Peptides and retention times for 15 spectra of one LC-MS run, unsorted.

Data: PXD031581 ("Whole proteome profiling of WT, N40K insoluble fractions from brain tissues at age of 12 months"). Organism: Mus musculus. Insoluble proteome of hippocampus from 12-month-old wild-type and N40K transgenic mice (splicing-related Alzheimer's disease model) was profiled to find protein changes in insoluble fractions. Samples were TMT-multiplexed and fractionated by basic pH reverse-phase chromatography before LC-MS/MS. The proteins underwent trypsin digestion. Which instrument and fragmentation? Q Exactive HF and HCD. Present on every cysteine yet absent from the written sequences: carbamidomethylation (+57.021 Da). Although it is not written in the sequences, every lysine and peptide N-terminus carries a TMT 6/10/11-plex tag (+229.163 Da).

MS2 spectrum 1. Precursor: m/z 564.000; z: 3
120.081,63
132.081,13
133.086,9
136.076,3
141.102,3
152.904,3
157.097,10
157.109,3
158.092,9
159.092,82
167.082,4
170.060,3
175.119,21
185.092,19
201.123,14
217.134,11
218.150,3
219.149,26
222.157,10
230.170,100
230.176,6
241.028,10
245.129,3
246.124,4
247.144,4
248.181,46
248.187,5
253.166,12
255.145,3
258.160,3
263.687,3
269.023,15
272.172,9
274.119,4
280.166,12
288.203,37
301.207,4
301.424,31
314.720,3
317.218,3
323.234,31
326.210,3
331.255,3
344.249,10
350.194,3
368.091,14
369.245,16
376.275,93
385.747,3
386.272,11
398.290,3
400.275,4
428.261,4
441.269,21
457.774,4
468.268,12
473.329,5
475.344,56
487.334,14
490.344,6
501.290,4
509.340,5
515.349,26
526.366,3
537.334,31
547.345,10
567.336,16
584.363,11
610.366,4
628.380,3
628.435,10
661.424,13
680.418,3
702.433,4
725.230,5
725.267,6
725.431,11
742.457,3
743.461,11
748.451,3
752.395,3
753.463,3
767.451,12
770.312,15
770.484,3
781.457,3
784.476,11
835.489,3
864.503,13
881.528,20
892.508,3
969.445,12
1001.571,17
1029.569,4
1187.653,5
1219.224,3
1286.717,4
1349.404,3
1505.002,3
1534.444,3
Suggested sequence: RPAPFGSSWVK (confidence 0.99)
Assigned peaks:
ion	m/z
F immonium	120.081
W immonium	159.092
intact tag	230.170
b4²⁺	326.210
y1	376.275
b1	386.272
b6²⁺	428.261
y2	475.344
a3	526.366
b3-NH3	537.334
y3	661.424
y4	748.451
b5-NH3	781.457
y5	835.489
y6	892.508
a8	1001.571
b8	1029.569
y10-H2O	1286.717
RT (min): 54.4

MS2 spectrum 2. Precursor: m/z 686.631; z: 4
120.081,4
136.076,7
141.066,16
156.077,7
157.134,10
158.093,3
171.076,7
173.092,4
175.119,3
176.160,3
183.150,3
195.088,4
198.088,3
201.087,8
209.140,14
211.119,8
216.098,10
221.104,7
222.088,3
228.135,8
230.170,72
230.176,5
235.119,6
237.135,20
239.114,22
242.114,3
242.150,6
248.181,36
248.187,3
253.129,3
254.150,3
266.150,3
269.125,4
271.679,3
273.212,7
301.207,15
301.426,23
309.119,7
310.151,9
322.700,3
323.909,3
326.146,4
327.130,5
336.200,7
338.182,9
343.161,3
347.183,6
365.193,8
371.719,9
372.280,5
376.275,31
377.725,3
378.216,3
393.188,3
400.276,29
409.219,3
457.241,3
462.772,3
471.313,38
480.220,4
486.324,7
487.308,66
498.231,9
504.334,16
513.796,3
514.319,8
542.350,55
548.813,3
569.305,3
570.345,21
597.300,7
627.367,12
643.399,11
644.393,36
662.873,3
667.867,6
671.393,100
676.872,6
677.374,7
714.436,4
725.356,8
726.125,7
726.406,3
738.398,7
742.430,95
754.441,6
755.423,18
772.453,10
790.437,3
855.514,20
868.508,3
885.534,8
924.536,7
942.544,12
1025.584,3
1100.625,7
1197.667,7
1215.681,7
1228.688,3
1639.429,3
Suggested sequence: AVAAEALSTATHVQSQLQGM(ox)QK (confidence 0.90)
Assigned peaks:
ion	m/z
internal TA	173.092
internal QS-H2O	198.088
internal AE	201.087
internal HV-CO	209.140
internal TH-CO	211.119
internal QS	216.098
internal TH-H2O	221.104
internal VQ	228.135
intact tag	230.170
internal HV	237.135
internal TH	239.114
internal QL	242.150
a1	273.212
b1	301.207
internal ATH	310.151
internal THV	338.182
internal AAEA	343.161
internal HVQ	365.193
a2	372.280
y1	376.275
b2	400.276
internal ATHV	409.219
internal QSQL	457.241
b3	471.313
y2-H2O	486.324
y2-NH3	487.308
y2	504.334
b4	542.350
a5	643.399
y4-CH4SO	644.393
b12-H2O²⁺	667.867
b5	671.393
b12²⁺	676.872
b12²⁺ iso1	677.374
a6	714.436
b13²⁺	726.406
b6	742.430
y5-CH4SO	772.453
b14²⁺	790.437
b7	855.514
y6-CH4SO	885.534
b8-H2O	924.536
b8	942.544
b9-H2O	1025.584
y8-CH4SO	1100.625
b11-H2O	1197.667
b11	1215.681
y9-CH4SO	1228.688
RT (min): 81.9

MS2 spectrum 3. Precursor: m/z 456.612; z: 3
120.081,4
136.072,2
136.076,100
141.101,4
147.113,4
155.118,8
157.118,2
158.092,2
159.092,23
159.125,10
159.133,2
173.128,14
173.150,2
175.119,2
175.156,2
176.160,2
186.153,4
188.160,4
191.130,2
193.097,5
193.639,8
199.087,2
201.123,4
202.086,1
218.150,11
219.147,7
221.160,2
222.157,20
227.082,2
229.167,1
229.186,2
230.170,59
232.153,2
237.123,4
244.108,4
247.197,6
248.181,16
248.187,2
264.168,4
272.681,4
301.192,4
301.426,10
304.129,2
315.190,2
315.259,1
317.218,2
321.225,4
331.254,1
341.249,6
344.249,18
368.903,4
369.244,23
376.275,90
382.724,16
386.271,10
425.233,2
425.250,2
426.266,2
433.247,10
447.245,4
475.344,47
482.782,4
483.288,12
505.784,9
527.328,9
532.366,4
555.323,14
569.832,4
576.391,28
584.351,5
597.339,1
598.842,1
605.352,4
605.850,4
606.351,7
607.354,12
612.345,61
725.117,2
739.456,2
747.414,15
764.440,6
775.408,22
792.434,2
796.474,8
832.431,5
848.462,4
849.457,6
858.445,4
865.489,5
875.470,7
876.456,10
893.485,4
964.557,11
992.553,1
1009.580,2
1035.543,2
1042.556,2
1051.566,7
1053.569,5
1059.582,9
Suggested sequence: RWGYTVK (confidence 0.99)
Assigned peaks:
ion	m/z
Y immonium	136.076
W immonium	159.092
internal TV-CO	173.128
b1²⁺	193.639
internal TV	201.123
intact tag	230.170
internal WG	244.108
b3²⁺	315.190
y1	376.275
b1	386.271
b5²⁺	447.245
y2	475.344
b2-NH3	555.323
y3	576.391
b3-NH3	612.345
y4	739.456
a4	764.440
b4-NH3	775.408
b4	792.434
y5	796.474
a5	865.489
b5-H2O	875.470
b5-NH3	876.456
b5	893.485
a6	964.557
b6	992.553
RT (min): 36.3

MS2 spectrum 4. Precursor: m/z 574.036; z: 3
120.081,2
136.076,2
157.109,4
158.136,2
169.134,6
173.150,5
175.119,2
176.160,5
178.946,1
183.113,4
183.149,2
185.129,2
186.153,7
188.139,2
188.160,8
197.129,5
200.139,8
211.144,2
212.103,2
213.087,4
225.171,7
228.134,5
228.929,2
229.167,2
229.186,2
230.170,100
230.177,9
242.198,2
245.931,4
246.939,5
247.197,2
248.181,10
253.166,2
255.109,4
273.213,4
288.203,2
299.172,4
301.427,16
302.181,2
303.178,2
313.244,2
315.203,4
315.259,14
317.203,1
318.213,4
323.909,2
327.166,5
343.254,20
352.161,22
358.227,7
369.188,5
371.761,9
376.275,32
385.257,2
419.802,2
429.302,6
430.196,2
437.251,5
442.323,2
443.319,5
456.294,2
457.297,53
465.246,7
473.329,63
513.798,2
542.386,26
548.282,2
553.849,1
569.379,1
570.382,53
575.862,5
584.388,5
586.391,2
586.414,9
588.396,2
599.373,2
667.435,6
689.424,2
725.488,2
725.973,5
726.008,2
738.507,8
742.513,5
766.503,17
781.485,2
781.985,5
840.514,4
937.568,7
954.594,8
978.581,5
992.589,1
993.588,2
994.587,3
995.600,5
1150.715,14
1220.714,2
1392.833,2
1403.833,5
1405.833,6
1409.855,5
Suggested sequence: LNLPVPDRIPK (confidence 0.99)
Assigned peaks:
ion	m/z
internal PV-CO	169.134
internal LP-CO	183.149
internal PV	197.129
internal NL-CO	200.139
internal LP	211.144
internal PD	213.087
internal NL	228.134
intact tag	230.170
a1	315.259
b1	343.254
internal PDR	369.188
y4²⁺	371.761
y1	376.275
a2	429.302
b2	457.297
y2	473.329
a3	542.386
b3	570.382
y8²⁺	575.862
y3	586.414
b4	667.435
y10²⁺	689.424
y4-NH3	725.488
a5	738.507
y4	742.513
b5	766.503
y5-NH3	840.514
y6-NH3	937.568
y6	954.594
b7	978.581
y8	1150.715
RT (min): 84.5

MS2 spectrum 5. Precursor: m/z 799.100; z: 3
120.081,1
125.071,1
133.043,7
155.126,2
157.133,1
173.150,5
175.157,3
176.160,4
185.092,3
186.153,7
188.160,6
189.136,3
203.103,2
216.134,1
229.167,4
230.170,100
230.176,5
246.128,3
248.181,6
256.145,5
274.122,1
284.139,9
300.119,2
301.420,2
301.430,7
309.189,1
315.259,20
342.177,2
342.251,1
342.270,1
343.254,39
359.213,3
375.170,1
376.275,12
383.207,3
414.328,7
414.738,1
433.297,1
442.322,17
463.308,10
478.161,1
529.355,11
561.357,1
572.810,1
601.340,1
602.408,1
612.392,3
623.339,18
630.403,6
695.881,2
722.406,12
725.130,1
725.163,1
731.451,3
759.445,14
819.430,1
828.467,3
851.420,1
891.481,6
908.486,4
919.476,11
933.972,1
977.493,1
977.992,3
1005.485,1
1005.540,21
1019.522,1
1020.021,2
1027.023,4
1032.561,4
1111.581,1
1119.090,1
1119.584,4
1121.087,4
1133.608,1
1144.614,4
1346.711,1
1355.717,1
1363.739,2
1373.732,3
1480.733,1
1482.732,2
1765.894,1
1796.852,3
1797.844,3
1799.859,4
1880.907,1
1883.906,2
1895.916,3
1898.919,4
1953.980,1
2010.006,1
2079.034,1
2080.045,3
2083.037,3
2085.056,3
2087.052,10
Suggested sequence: LVSTECLTTRPWVCSK (confidence 0.99)
Assigned peaks:
ion	m/z
C(cam) immonium	133.043
internal TT-H2O	185.092
internal TT	203.103
intact tag	230.170
internal CL-CO	246.128
internal PW-CO	256.145
internal CL	274.122
internal PW	284.139
a1	315.259
b1	343.254
internal CLT	375.170
y1	376.275
internal PWV	383.207
a2	414.328
b2	442.322
y2	463.308
internal STEC	478.161
b3	529.355
y7-NH3²⁺	572.810
a4	602.408
b4-H2O	612.392
y3	623.339
b4	630.403
b10²⁺	695.881
y4	722.406
a5	731.451
b5	759.445
a6	891.481
y5	908.486
b6	919.476
y13²⁺	933.972
y14²⁺	977.493
y14²⁺ iso1	977.992
y6	1005.540
y15²⁺	1027.023
b7	1032.561
b8	1133.608
y7-NH3	1144.614
y9-NH3	1346.711
y9	1363.739
b10-NH3	1373.732
y12	1765.894
y14	1953.980
RT (min): 80.1

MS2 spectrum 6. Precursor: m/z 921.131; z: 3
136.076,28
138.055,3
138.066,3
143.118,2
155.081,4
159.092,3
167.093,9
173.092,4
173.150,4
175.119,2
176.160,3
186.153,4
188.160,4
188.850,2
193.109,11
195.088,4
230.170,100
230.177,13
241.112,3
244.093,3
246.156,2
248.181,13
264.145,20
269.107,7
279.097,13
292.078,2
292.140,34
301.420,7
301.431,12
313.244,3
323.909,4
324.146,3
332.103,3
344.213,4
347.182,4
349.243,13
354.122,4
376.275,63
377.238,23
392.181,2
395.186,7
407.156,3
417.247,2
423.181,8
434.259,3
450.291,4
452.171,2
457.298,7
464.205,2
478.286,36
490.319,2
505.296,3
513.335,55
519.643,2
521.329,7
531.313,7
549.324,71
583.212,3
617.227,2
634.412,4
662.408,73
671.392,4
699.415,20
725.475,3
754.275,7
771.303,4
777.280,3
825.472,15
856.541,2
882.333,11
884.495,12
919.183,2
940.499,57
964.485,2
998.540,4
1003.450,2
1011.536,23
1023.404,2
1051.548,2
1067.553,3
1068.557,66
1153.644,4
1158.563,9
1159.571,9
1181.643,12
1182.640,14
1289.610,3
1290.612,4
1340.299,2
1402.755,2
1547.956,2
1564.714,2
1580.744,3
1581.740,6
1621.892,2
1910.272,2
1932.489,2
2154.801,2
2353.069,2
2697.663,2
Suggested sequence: FTAIYDAGIPGHMCNGQWHK (confidence 0.99)
Assigned peaks:
ion	m/z
Y immonium	136.076
internal PG	155.081
W immonium	159.092
internal GH-CO	167.093
internal TA	173.092
internal GH	195.088
intact tag	230.170
internal HM-CO	241.112
internal DAG	244.093
internal HM	269.107
internal YD	279.097
internal MC	292.078
internal PGH	292.140
internal WH	324.146
internal CNG	332.103
a1	349.243
y1	376.275
b1	377.238
internal IYD	392.181
internal YDAG	407.156
internal PGHM	423.181
a2	450.291
b2	478.286
y2	513.335
a3	521.329
b3-H2O	531.313
b3	549.324
internal PGHMC	583.212
a4	634.412
b4	662.408
y3	699.415
b5	825.472
y5	884.495
b6	940.499
y6	998.540
b7	1011.536
b8	1068.557
a9	1153.644
y7	1158.563
y7 iso1	1159.571
b9	1181.643
b9 iso1	1182.640
y8	1289.610
y8 iso1	1290.612
y11	1580.744
RT (min): 84.1

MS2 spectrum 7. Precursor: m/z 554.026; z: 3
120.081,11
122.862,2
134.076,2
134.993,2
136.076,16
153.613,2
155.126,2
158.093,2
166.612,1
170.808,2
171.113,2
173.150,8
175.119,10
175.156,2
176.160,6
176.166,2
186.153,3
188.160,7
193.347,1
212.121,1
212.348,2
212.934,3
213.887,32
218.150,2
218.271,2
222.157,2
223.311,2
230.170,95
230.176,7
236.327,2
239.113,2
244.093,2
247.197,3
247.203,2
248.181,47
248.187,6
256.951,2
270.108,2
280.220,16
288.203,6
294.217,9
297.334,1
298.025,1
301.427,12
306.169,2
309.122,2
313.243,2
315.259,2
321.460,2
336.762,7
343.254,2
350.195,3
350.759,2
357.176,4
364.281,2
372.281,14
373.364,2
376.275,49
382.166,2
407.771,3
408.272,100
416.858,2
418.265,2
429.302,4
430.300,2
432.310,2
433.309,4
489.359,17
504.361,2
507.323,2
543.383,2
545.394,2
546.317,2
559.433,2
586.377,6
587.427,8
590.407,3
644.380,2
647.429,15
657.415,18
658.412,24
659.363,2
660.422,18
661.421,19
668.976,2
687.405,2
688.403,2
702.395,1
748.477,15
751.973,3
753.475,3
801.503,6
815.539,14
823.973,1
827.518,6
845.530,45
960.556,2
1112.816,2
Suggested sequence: KLDPTGTLK (confidence 0.99)
Assigned peaks:
ion	m/z
intact tag	230.170
b1²⁺	294.217
b2²⁺	350.759
internal PTGT	357.176
y1	376.275
b3²⁺	408.272
y2	489.359
b5²⁺	507.323
a1	559.433
b1	587.427
y3	590.407
y4	647.429
y5	748.477
b3	815.539
y6-H2O	827.518
y6	845.530
y7	960.556
RT (min): 46.0

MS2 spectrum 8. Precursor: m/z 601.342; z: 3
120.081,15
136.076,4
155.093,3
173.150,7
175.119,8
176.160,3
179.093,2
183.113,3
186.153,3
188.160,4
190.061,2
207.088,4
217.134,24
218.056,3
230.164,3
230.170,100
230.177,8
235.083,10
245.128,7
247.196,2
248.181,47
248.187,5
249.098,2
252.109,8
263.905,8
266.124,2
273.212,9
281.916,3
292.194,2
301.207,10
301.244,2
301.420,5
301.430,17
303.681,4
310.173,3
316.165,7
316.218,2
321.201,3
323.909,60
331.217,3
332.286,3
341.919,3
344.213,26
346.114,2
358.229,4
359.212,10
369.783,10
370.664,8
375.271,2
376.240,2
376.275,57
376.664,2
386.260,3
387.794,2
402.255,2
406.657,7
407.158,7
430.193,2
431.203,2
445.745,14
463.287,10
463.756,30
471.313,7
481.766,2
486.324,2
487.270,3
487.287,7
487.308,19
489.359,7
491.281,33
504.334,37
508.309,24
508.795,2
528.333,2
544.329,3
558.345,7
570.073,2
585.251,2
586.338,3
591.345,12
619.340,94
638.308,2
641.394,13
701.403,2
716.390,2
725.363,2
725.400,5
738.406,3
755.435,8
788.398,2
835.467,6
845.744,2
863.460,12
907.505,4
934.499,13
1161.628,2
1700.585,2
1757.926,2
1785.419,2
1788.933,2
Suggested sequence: NFQPFALNHQK (confidence 0.99)
Assigned peaks:
ion	m/z
F immonium	120.081
intact tag	230.170
internal PFA	316.165
a1	316.218
y3²⁺	321.201
b1	344.213
y1	376.275
a2	463.287
y2-H2O	486.324
y2-NH3	487.308
b2	491.281
y2	504.334
a3	591.345
b3	619.340
y3	641.394
b4	716.390
y4-NH3	738.406
y4	755.435
a5	835.467
b5	863.460
b6	934.499
b8	1161.628
RT (min): 56.4

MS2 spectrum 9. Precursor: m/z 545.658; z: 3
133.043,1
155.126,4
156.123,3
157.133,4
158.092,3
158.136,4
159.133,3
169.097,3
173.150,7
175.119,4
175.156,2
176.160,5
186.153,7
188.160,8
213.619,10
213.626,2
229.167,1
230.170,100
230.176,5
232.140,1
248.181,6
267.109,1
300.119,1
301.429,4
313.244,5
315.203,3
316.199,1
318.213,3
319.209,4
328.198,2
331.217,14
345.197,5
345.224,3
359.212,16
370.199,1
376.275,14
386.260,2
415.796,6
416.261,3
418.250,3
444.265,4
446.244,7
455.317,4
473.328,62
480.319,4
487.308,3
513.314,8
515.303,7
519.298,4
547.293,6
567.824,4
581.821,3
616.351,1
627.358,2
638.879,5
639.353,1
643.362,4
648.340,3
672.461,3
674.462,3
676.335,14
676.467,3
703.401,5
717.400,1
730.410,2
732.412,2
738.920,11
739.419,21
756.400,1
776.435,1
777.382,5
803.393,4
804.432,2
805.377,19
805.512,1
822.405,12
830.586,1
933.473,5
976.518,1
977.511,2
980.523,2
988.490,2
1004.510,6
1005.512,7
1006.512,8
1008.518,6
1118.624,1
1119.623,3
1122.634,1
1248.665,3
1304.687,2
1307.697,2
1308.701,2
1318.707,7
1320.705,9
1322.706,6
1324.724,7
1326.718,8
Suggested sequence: ESTEEKPK (confidence 0.99)
Assigned peaks:
ion	m/z
intact tag	230.170
a1	331.217
b1	359.212
y1	376.275
y3²⁺	415.796
a2	418.250
b2	446.244
y2-H2O	455.317
y2	473.328
y4²⁺	480.319
a3	519.298
b3	547.293
b6²⁺	581.821
internal EEK	616.351
y7²⁺	638.879
a4	648.340
b4	676.335
internal TEEK	717.400
a5	777.382
b5	805.377
y3	830.586
RT (min): 21.6

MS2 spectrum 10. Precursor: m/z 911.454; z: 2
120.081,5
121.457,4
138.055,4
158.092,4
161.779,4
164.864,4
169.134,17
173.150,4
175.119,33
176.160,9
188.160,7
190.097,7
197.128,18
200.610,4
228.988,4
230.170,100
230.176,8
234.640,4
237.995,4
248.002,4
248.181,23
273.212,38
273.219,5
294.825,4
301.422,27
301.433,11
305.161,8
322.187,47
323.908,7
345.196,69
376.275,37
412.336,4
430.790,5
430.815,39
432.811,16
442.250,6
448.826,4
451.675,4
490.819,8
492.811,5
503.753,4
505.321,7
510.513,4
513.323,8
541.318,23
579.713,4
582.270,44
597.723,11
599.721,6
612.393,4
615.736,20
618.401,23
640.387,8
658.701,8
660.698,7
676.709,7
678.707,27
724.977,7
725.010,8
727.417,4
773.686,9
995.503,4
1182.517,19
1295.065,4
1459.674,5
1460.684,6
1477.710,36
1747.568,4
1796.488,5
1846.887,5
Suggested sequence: DPVVSNGNLDMEFR (confidence 0.99)
Assigned peaks:
ion	m/z
F immonium	120.081
y1-NH3	158.092
y1	175.119
intact tag	230.170
y2-NH3	305.161
y2	322.187
b1	345.196
b2	442.250
a3	513.323
b3	541.318
y4	582.270
a4	612.393
b4	640.387
b5	727.417
b8-NH3	995.503
y10	1182.517
y13-NH3	1460.684
y13	1477.710
RT (min): 67.4

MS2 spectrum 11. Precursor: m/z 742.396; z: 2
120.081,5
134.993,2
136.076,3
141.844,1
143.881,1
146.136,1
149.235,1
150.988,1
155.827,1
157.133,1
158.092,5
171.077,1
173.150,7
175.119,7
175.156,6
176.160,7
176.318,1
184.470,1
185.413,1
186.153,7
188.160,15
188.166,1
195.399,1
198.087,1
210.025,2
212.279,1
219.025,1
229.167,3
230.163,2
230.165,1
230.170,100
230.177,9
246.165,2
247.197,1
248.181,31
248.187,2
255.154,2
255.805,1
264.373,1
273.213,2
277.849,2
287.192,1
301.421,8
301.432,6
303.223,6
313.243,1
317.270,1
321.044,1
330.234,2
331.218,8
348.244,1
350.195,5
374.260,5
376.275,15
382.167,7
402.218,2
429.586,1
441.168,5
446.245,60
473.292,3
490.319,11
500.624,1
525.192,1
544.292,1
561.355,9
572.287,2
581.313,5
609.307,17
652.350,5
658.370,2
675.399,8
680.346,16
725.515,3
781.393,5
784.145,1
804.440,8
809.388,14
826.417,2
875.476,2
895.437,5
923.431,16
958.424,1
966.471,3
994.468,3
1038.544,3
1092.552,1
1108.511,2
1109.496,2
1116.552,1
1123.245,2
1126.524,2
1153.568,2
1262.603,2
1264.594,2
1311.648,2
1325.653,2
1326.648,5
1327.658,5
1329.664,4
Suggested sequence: TDYAENANK (confidence 0.99)
Assigned peaks:
ion	m/z
Y immonium	136.076
intact tag	230.170
a1	303.223
b1	331.218
y1	376.275
b2	446.245
y2-NH3	473.292
y2	490.319
y3	561.355
a3	581.313
b3	609.307
a4	652.350
y4-NH3	658.370
y4	675.399
b4	680.346
a5	781.393
y5	804.440
b5	809.388
y6	875.476
a6	895.437
b6	923.431
a7	966.471
b7	994.468
y7	1038.544
b8	1108.511
y8	1153.568
RT (min): 25.0

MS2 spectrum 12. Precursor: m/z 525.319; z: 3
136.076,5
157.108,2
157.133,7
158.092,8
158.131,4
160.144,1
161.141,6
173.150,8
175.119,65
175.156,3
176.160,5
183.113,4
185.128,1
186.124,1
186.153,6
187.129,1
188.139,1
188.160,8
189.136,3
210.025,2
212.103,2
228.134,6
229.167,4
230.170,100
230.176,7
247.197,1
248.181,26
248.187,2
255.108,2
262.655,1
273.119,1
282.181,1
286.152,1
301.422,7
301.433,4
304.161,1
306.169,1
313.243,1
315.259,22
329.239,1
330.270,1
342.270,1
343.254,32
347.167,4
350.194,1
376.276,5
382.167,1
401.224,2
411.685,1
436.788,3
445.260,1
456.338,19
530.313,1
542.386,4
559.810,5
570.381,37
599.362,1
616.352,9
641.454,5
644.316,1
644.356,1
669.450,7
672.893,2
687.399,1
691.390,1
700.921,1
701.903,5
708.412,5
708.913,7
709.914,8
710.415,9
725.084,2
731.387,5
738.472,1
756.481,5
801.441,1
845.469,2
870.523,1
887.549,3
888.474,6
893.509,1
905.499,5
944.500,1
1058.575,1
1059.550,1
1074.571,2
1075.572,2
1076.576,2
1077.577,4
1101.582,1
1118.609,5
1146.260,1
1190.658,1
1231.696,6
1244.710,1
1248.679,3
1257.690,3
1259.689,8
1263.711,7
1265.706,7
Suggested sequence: ILNVSNKGDR (confidence 0.99)
Assigned peaks:
ion	m/z
y1-H2O	157.108
y1-NH3	158.092
y1	175.119
internal LN	228.134
intact tag	230.170
y2-NH3	273.119
a1	315.259
b1	343.254
y3	347.167
y5-NH3²⁺	401.224
b2	456.338
internal KGD	530.313
a3	542.386
y8²⁺	559.810
b3	570.381
y9²⁺	616.352
a4	641.454
internal NKGD	644.356
b4	669.450
y4-NH3	687.399
b5-H2O	738.472
b5	756.481
y5-NH3	801.441
b6	870.523
y6-NH3	888.474
y6	905.499
y8-NH3	1101.582
y8	1118.609
y9	1231.696
RT (min): 37.5

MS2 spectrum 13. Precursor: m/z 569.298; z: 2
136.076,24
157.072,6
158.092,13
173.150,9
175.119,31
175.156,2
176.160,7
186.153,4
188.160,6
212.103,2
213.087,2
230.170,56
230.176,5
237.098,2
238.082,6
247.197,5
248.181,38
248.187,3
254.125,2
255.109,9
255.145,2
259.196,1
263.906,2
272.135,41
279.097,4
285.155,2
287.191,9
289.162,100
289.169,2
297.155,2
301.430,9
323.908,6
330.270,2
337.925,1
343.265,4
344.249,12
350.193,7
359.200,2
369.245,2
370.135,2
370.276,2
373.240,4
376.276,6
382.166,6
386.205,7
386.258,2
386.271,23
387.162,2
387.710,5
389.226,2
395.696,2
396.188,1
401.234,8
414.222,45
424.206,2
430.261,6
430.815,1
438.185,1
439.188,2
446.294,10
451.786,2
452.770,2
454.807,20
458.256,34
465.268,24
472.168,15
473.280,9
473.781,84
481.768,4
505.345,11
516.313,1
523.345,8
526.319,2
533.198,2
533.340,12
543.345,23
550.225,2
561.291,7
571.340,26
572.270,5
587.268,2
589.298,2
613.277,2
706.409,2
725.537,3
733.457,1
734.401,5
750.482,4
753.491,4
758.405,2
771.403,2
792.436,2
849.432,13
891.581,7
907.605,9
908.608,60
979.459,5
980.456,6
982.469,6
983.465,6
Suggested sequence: GNGIYDNR (confidence 0.99)
Assigned peaks:
ion	m/z
Y immonium	136.076
y1-NH3	158.092
y1	175.119
intact tag	230.170
a1	259.196
y2-NH3	272.135
internal NGI	285.155
b1	287.191
y2	289.162
a2	373.240
y3-NH3	387.162
b2	401.234
a3	430.261
b3	458.256
a4	543.345
y4-NH3	550.225
b4	571.340
a5	706.409
b5	734.401
b6	849.432
RT (min): 19.8

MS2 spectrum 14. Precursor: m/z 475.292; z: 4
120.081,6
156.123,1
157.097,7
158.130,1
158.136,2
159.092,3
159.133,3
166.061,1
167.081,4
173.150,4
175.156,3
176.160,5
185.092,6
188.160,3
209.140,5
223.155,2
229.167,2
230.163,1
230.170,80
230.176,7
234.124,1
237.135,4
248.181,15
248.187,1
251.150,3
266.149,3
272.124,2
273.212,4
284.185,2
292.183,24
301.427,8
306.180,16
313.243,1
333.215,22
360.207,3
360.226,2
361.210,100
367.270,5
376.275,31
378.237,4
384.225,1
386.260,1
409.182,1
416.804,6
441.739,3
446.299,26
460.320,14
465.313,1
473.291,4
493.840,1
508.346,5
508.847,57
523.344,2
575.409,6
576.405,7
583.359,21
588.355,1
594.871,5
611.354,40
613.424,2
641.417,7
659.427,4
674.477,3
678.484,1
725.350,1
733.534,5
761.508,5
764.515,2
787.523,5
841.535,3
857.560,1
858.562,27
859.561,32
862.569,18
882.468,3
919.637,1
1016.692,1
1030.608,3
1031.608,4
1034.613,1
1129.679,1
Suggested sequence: MLHVGDPSVKK (confidence 0.99)
Assigned peaks:
ion	m/z
internal VG	157.097
internal PS-H2O	167.081
internal PS	185.092
internal HV-CO	209.140
internal LH-CO	223.155
intact tag	230.170
internal HV	237.135
internal LH	251.150
internal VGD	272.124
b3²⁺	306.180
a1	333.215
b1	361.210
y2²⁺	367.270
y1	376.275
b5²⁺	384.225
internal HVGD	409.182
y3²⁺	416.804
b6²⁺	441.739
a2	446.299
y4²⁺	460.320
y5²⁺	508.847
a3	583.359
y7²⁺	594.871
b3	611.354
internal PSVK	641.417
y2	733.534
b6	882.468
y4	919.637
y5	1016.692
RT (min): 42.9

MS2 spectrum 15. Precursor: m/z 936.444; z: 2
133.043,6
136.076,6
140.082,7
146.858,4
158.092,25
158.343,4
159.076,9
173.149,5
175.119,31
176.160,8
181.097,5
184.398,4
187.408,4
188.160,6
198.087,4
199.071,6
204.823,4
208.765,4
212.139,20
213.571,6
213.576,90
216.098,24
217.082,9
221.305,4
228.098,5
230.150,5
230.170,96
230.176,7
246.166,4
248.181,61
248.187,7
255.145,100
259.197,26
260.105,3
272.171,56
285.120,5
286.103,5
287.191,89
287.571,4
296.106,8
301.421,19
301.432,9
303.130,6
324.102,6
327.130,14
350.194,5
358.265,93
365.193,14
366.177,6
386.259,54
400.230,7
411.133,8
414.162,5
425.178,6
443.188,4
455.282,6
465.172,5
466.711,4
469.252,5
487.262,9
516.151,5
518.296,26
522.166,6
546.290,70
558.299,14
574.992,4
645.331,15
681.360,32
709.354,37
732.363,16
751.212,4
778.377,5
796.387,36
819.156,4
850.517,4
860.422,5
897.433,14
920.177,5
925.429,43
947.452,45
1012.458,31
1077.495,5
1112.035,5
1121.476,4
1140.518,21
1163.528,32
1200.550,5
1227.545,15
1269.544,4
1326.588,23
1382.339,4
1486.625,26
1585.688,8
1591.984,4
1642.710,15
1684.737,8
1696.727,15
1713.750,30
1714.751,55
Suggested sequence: GVCYSESQSSASQPR (confidence 0.99)
Assigned peaks:
ion	m/z
C(cam) immonium	133.043
Y immonium	136.076
y1-NH3	158.092
internal SA	159.076
y1	175.119
internal SQ-H2O	198.087
internal SE-H2O	199.071
internal SQ	216.098
internal SE	217.082
intact tag	230.170
y2-NH3	255.145
a1	259.197
internal VC	260.105
y2	272.171
internal SQS-H2O	285.120
b1	287.191
internal CY-CO	296.106
internal SQS	303.130
internal CY	324.102
a2	358.265
b2	386.259
y3	400.230
internal CYS	411.133
y4-H2O	469.252
y4	487.262
a3	518.296
b3	546.290
y5	558.299
y6	645.331
a4	681.360
b4	709.354
y7	732.363
b5-H2O	778.377
b5	796.387
y8	860.422
a6	897.433
b6	925.429
y9	947.452
b7	1012.458
b8	1140.518
y11	1163.528
b9	1227.545
y12	1326.588
y13	1486.625
y14	1585.688
RT (min): 23.3